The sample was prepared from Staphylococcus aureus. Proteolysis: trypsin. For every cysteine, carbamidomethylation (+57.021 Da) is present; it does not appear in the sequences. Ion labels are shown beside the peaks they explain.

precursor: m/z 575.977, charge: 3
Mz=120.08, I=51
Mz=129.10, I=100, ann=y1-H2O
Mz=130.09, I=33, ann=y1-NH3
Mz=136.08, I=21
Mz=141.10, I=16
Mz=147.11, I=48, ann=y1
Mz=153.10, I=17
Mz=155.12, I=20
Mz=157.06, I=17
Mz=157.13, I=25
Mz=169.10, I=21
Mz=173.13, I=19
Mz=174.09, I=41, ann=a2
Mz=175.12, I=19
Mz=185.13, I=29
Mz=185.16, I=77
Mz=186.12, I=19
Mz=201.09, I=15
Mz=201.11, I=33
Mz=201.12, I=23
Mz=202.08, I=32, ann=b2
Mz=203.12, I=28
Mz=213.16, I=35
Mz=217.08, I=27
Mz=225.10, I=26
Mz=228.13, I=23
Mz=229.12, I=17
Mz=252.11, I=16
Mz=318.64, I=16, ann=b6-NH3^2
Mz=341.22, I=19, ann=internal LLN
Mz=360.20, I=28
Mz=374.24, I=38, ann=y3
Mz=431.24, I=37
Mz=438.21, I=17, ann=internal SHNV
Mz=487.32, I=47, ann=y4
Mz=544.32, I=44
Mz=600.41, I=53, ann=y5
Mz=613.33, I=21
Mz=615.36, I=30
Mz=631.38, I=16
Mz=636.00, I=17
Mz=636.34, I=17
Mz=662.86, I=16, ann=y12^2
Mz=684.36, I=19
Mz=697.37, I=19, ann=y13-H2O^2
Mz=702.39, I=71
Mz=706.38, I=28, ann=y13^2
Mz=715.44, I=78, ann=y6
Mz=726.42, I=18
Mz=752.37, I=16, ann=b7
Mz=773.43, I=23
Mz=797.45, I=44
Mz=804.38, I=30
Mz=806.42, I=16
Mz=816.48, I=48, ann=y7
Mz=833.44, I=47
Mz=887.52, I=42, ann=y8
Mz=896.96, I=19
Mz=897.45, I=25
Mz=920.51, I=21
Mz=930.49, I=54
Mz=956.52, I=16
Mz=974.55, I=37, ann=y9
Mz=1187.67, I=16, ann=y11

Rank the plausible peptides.
NSISHNVSATDLLNIK
Conf.: 99%

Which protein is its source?
Aldehyde-alcohol dehydrogenase (adhE, A0A811I4C6), residues 437 to 452 (other genes whose proteins hold it: 5).

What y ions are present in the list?
y1, y3, y4, y5, y6, y7, y8, y9, y11, y12 and y13.

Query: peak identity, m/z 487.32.
Assignment for m/z 487.32: y4, i.e. the last 4 residues (LNIK), charge 1+.

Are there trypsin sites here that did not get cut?
Zero missed sites.